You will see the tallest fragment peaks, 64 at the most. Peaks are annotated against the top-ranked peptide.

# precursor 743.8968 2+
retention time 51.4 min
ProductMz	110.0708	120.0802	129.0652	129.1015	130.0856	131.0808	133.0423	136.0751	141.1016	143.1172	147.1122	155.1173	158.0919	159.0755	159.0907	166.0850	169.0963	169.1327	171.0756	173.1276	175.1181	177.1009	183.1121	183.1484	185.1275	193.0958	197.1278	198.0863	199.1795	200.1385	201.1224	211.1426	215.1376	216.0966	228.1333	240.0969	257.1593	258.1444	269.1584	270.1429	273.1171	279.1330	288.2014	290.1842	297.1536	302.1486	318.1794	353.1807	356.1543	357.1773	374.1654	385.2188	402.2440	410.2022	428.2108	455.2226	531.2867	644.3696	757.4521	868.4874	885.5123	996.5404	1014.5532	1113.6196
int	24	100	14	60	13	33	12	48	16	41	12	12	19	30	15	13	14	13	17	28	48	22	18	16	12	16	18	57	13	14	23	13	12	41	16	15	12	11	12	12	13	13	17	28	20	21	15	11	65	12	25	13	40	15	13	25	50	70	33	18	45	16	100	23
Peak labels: a2 at 131.0808, y1-NH3 at 158.0919, b2 at 159.0755, int. TV-CO at 173.1276, y1 at 175.1181, int. TV-H2O at 183.1121, int. NT-H2O at 198.0863, int. NL-CO at 200.1385, int. TV at 201.1224, int. NT at 216.0966, int. NL at 228.1333, b3 at 273.1171, y2 at 288.2014, b4-H2O at 356.1543, int. VEQ at 357.1773, b4 at 374.1654, y3-NH3 at 385.2188, y3 at 402.2440, b5-H2O at 455.2226, y4 at 531.2867, y5 at 644.3696, y6 at 757.4521, y7-NH3 at 868.4874, y7 at 885.5123, y8-H2O at 996.5404, y8 at 1014.5532, y9 at 1113.6196
What it could be:
1) SANTVEQIIENLR 0.99
Formula: C62H107N19O23
Precursor error: +0.2 ppm
Share of listed intensity explained: 54%
Bond coverage: 11 of 12
Measured neutral mass: 1485.779 Da
Termini: one end was not made by the enzyme
Order not fixed by the main ion series: S1-A2

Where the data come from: The protein sample was treated with trypsin for digestion. For these spectra the fragmentation method was HCD.